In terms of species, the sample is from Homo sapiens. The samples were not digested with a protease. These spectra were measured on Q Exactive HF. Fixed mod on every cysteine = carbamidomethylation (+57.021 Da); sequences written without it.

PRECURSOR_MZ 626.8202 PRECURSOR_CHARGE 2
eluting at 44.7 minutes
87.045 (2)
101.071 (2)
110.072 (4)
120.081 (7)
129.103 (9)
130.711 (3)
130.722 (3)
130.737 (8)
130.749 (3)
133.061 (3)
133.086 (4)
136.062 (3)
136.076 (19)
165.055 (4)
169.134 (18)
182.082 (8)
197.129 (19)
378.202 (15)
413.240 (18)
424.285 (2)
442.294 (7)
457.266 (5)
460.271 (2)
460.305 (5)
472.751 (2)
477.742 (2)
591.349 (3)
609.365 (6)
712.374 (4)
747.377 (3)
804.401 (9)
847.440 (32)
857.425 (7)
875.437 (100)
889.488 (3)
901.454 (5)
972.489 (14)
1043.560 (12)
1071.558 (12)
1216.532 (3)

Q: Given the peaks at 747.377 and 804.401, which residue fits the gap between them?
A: Observed 57.024, residue mass 57.021, matched to glycine (G).

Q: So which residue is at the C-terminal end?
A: It is tyrosine (Y).

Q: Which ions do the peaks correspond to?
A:
y1: 182.082
y3: 378.202
y9: 889.488
b7: 747.377
b8: 804.401
b9: 875.437
b10: 972.489
b11: 1071.558
b9-H2O: 857.425
b10-H2O²⁺: 477.742
a9: 847.440
a11: 1043.560
internal-PV-CO: 169.134
internal-PV: 197.129
Y immonium: 136.076

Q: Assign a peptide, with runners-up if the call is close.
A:
  YAERVGAGAPVY, high, 99%

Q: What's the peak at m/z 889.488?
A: Assignment for m/z 889.488: y9, i.e. the last 9 residues (RVGAGAPVY), charge 1+.

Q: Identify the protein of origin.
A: Histone H2A type 1-C (H2AC6, Q93077), residues 40 to 51 (other genes whose proteins hold it: 8).